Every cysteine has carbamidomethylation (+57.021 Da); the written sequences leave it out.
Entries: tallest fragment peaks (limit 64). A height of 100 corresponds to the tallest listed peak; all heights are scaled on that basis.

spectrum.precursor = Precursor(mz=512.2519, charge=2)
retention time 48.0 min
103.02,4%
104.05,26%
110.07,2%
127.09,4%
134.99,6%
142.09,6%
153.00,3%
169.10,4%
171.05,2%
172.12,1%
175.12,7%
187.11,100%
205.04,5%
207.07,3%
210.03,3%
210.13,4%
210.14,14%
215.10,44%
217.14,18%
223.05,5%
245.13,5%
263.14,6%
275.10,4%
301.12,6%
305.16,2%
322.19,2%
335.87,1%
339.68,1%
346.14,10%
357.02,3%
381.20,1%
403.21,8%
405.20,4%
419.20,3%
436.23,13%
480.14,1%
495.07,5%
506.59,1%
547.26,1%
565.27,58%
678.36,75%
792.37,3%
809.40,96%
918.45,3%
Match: DVMLENFR, probability 0.85
Modifications: none | Calculated mass: 1022.4855 Da | Intensity explained: 82% | Cleavages seen: 6 of 7 | Residues the ladder does not order: D1-V2
Peak labels: 175.12 (y(1)+); 322.19 (y(2)+); 436.23 (y(3)+); 565.27 (y(4)+); 678.36 (y(5)+); 339.68 (y(5)++); 809.40 (y(6)+); 405.20 (y(6)++); 215.10 (b(2)+); 346.14 (b(3)+); 305.16 (y(2)-NH3+); 419.20 (y(3)-NH3+); 547.26 (y(4)-H2O+); 792.37 (y(6)-NH3+); 187.11 (a(2)+); 217.14 (int. ML-CO); 245.13 (int. ML); 104.05 (immonium M)

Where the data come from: Taxon: Homo sapiens. Recorded for this sample: strain: U2OS; material: cells; method: Q Exactive HF; fraction: F1. Proteins were cut into peptides with trypsin. Fragmentation mode: HCD.